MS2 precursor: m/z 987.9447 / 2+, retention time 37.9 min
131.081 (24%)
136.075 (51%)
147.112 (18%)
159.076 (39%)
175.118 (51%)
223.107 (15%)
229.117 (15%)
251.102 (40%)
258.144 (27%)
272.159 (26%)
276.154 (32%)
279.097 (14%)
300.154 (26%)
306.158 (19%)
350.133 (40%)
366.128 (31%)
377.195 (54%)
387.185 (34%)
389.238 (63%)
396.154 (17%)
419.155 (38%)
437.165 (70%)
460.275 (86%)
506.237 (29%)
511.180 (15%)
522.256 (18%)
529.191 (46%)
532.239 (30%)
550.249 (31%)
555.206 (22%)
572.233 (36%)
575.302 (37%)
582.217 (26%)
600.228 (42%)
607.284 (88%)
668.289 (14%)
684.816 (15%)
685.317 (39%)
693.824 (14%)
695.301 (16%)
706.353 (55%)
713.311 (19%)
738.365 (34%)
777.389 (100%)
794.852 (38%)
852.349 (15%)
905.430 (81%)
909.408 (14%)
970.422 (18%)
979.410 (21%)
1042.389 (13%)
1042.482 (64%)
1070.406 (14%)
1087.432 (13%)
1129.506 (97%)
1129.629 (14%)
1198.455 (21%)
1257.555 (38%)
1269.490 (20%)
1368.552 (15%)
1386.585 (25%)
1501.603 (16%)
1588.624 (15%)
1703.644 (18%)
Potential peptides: {"SALDSDEQSHQAVTEAMR": "confident, 99%"}
Modified residues: none
Precursor mass error: -0.0 ppm
Bond coverage: 11 of 17
From protein: Unconventional myosin-Ig (MYO1G, B0I1T2)
Organism: Homo sapiens
Order not fixed by the main ion series: S1-A2, S5-D6, E7-Q11
Labelled peaks:
a2: 131.081
b2: 159.076
y1: 175.118
b3: 272.159
internal ALD: 300.154
y2: 306.158
y3: 377.195
b4: 387.185
y4: 506.237
y5: 607.284
y12^2: 693.824
y6: 706.353
y7: 777.389
y14^2: 794.852

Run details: Species of origin: Homo sapiens. Method used for fragmentation: HCD.